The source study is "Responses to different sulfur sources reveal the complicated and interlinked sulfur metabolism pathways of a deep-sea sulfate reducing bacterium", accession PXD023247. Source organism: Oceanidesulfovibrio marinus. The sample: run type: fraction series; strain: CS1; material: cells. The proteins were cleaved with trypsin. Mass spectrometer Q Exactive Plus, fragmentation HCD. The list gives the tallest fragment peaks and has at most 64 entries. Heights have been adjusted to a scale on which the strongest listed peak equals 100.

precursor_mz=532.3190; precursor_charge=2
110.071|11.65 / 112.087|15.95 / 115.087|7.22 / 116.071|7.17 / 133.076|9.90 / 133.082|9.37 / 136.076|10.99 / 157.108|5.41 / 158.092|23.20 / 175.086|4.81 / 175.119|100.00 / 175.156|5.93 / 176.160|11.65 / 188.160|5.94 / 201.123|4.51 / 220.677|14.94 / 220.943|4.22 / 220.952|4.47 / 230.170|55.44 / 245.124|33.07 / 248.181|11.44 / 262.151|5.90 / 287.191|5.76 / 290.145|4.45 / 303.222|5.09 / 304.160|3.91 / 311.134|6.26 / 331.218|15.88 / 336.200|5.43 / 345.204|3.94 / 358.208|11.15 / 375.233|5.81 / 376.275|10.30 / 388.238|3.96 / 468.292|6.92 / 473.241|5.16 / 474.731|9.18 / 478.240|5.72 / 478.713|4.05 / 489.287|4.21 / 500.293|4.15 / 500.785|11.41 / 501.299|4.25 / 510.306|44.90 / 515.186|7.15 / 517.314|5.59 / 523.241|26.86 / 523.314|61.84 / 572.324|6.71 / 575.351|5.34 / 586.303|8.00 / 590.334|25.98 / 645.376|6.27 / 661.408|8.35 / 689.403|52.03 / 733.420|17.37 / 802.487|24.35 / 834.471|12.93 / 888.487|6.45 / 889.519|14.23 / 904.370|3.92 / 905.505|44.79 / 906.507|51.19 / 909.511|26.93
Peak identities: y1+ +R (175.12), y2+ +S (262.15), y3+ +I (375.23), y5+ +TV (575.35), y7+ +GT (733.42), b1+ +[TMT6plex]-T (331.22), b2+ +G (388.24), b3+ +T (489.29), b4+ +T (590.33), b5+ +V (689.40), b6+ +I (802.49), b7+ +S (889.52), y1-H2O+ (157.11), y1-NH3+ (158.09), y2-NH3+ (245.12), y3-NH3+ (358.21), b4-H2O+ (572.32), a1+ (303.22), a5+ (661.41), parent-H2O++ (523.31), internal TV (201.12), R-NH3 immonium (112.09), whole tag (230.17)
Match: [TMT6plex]-TGTTVISR, probability 0.99
Formula: C42[13C]4H83N12[15N]O15
Precursor mass error: -0.2 ppm
Matched intensity: 53%
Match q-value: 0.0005
Stretches of unproven order: none